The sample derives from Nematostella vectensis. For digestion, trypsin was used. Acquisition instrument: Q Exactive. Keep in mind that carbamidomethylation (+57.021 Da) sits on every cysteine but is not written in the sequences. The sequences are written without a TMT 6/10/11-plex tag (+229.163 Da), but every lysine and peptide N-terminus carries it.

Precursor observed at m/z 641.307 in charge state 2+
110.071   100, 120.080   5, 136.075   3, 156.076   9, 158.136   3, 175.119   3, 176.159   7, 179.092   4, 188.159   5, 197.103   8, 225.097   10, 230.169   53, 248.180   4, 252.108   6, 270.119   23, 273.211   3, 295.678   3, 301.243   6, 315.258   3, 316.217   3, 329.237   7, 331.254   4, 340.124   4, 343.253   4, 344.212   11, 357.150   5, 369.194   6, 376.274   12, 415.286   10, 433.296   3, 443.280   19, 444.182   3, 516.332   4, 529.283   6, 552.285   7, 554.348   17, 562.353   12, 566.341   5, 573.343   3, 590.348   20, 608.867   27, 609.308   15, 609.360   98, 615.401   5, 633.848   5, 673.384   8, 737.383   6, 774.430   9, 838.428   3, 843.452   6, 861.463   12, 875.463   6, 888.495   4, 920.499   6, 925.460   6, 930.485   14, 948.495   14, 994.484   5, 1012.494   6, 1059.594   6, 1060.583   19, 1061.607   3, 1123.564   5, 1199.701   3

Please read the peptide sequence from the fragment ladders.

Precursor: m/z 641.307; charge: 2+; neutral mass: 1280.599 Da.

y series, reading in from the C-terminus, initial value water plus a proton (19.018):
y2 270.119: +251.101 = a gap consistent with H + N
y3 357.150: +87.031 = S
y4 444.182: +87.032 = S
Gap from the last y ion to MH+: 837.42 = an open gap

b ions: N-terminus first, starting mass one proton (1.007):
b1 344.212: +343.205 = N with the terminal +229.16
b2 443.280: +99.068 = V
b3 590.348: +147.068 = F
b4 737.383: +147.035 = M(+15.99)
b5 838.428: +101.045 = T
b6 925.460: +87.032 = S
b7 1012.494: +87.034 = S
Remaining mass between the last b ion and MH+ - H2O: 251.10 = a gap consistent with H + N

Together the steps give NVFM[Oxidation]TSS{251.101}, with each open stretch written as its mass.

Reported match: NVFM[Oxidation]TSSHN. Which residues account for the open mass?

HN accounts for the 251.101 gap (calc. 251.102).
Peptide mass: 1280.602 Da (calculated).

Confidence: 99%
What each peak is: H immonium = 110.071 | tag ion = 230.169 | y2 = 270.119 | b3 = 590.348 | b2 = 443.280 | precursor-64^2+ = 609.308 | b7-64 = 948.495 | a3 = 562.353 | b6-64 = 861.463 | b1 = 344.212 | a2 = 415.286 | b5-64 = 774.430 | b4-64 = 673.384 | b7 = 1012.494 | b6 = 925.460 | b4 = 737.383 | y2-18 = 252.108 | F immonium = 120.080 | y3 = 357.150 | b7-18 = 994.484 | y3-17 = 340.124 | b5 = 838.428 | a1 = 316.217 | y4 = 444.182